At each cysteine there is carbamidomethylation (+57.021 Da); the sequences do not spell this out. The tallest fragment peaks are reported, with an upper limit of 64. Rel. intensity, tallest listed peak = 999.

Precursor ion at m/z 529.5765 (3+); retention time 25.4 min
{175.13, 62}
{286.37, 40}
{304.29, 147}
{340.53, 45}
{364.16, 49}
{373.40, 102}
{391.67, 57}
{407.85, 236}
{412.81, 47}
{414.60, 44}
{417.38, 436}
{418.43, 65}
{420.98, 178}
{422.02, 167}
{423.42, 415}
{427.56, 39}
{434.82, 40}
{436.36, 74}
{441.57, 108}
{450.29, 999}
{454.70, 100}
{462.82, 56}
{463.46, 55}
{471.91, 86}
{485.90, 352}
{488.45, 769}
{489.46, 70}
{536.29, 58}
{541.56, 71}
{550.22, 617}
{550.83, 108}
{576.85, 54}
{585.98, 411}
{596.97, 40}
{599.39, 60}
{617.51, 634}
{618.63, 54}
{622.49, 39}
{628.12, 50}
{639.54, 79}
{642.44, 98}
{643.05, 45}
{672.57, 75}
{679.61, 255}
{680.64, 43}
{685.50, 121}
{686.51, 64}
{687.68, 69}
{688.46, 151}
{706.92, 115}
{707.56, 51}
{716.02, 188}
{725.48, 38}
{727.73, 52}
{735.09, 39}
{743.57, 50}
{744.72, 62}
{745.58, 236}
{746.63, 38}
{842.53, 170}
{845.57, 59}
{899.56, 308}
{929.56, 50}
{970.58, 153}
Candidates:
1) (ac)-ENMAEEELLPLEK: 75%
Precursor neutral mass: 1585.708 Da
Peaks accounted for:
{175.13, 62} (none)
{286.37, 40} (b2)
{304.29, 147} (none)
{340.53, 45} (none)
{364.16, 49} (none)
{373.40, 102} (none)
{391.67, 57} (none)
{407.85, 236} (none)
{412.81, 47} (none)
{414.60, 44} (none)
{417.38, 436} (b3)
{418.43, 65} (b3 13C)
{420.98, 178} (none)
{422.02, 167} (none)
{423.42, 415} (none)
{427.56, 39} (none)
{434.82, 40} (none)
{436.36, 74} (none)
{441.57, 108} (none)
{450.29, 999} (none)
{454.70, 100} (none)
{462.82, 56} (none)
{463.46, 55} (none)
{471.91, 86} (none)
{485.90, 352} (y8²⁺ or b8-H2O²⁺)
{488.45, 769} (b4)
{489.46, 70} (b4 13C)
{536.29, 58} (none)
{541.56, 71} (none)
{550.22, 617} (y9²⁺)
{550.83, 108} (none)
{576.85, 54} (none)
{585.98, 411} (y10²⁺)
{596.97, 40} (none)
{599.39, 60} (none)
{617.51, 634} (b5)
{618.63, 54} (b5 13C)
{622.49, 39} (none)
{628.12, 50} (none)
{639.54, 79} (none)
{642.44, 98} (y11-H2O²⁺)
{643.05, 45} (none)
{672.57, 75} (none)
{679.61, 255} (none)
{680.64, 43} (none)
{685.50, 121} (none)
{686.51, 64} (none)
{687.68, 69} (none)
{688.46, 151} (none)
{706.92, 115} (none)
{707.56, 51} (none)
{716.02, 188} (none)
{725.48, 38} (none)
{727.73, 52} (none)
{735.09, 39} (none)
{743.57, 50} (none)
{744.72, 62} (none)
{745.58, 236} (none)
{746.63, 38} (none)
{842.53, 170} (none)
{845.57, 59} (none)
{899.56, 308} (none)
{929.56, 50} (none)
{970.58, 153} (y8 or b8-H2O)

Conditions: The origin of the sample is Homo sapiens. The proteins were cleaved with trypsin. Spectra were acquired by CID fragmentation; the instrument was LTQ Orbitrap. Expect fragment mass errors of up to 0.5 m/z.